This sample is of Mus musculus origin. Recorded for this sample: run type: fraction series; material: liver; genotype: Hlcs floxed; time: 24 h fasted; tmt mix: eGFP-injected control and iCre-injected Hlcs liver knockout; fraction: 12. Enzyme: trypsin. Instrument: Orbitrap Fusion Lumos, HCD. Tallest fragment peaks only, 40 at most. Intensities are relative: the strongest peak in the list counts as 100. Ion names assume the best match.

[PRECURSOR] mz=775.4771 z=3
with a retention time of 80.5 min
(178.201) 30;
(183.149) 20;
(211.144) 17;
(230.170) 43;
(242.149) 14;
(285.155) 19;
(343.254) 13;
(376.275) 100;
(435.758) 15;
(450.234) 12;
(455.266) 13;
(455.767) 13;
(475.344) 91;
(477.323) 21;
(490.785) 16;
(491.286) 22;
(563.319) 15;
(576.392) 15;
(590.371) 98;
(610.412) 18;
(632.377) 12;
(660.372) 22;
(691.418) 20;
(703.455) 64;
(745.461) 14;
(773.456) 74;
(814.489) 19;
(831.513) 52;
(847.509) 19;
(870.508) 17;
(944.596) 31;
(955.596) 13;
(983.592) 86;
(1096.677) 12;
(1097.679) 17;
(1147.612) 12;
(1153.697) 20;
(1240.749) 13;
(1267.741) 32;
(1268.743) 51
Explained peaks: 183.149: a(2), 211.144: b(2), 230.170: intact tag, 242.149: LQ internal, 285.155: IGN internal, 376.275: y(1), 450.234: PPGPT internal, 475.344: y(2), 563.319: b(6), 590.371: y(3), 632.377: a(7), 660.372: b(7), 703.455: y(4), 745.461: a(8), 773.456: b(8), 814.489: y(5)-NH3, 831.513: y(5), 870.508: b(9), 944.596: y(6), 955.596: a(10), 983.592: b(10), 1096.677: b(11), 1153.697: b(12), 1267.741: b(13)
Plausible peptides: {"LPPGPTPLPIIGNILQIDVK[TMT6plex]": "95%"}
Formula: C107[13C]4H187N24[15N]O28 | Theoretical neutral mass: 2323.4082 Da | Intensity explained: 74% | Order not shown by the fragments: L1-P2, P3-T6